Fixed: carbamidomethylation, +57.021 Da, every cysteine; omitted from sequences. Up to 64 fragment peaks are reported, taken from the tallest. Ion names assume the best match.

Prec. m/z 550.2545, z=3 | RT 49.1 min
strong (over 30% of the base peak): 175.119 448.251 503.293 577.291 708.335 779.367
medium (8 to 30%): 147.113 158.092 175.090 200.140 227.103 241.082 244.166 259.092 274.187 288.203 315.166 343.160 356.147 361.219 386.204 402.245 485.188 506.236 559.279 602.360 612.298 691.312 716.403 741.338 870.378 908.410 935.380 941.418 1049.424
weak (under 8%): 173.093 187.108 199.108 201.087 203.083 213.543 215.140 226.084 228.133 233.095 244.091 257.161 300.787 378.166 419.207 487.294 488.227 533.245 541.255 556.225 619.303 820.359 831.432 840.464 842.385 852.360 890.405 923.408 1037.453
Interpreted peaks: 158.092: y1-NH3 | 173.093: EA-CO internal | 175.090: AM-CO internal | 175.119: y1 | 187.108: SV internal | 199.108: PE-CO internal | 200.140: b2 | 201.087: EA internal | 203.083: AM internal | 227.103: PE internal | 241.082: EE-H2O internal | 257.161: y2-NH3 | 259.092: EE internal | 274.187: y2 | 315.166: b3 | 356.147: PEE internal | 361.219: y3 | 386.204: b4 | 448.251: y4 | 485.188: PEEE internal | 556.225: PEEEA internal | 559.279: y5-H2O | 577.291: y5 | 612.298: b6 | 691.312: y6-NH3 | 708.335: y6 | 741.338: b7 | 779.367: y7 | 842.385: a8 | 852.360: b8-H2O | 870.378: b8 | 890.405: y8-H2O | 908.410: y8 | 923.408: b9-H2O | 941.418: b9 | 1037.453: y9
Possible sequences:
1) AKDAPEEEAMESSVR: 99%
Error: +0.4 ppm | Share of listed intensity explained: 70% | Bonds covered: 12 of 14 | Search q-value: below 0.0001 | Protein: Polymeric immunoglobulin receptor (Pigr, P15083) | Taxon: Rattus norvegicus | Residues the ladder does not order: A1-K2, P5-E6

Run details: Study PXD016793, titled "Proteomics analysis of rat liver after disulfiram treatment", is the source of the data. Species: Rattus norvegicus. Sample conditions: strain: Sprague-Dawley; material: liver; treatment: none (standard diet alone); dose: 0 mg/kg body weight; medium: standard diet; time: 12 weeks. Digestion of the proteins employed trypsin. The peptide ions were fragmented by HCD; the mass spectrometer was Q Exactive.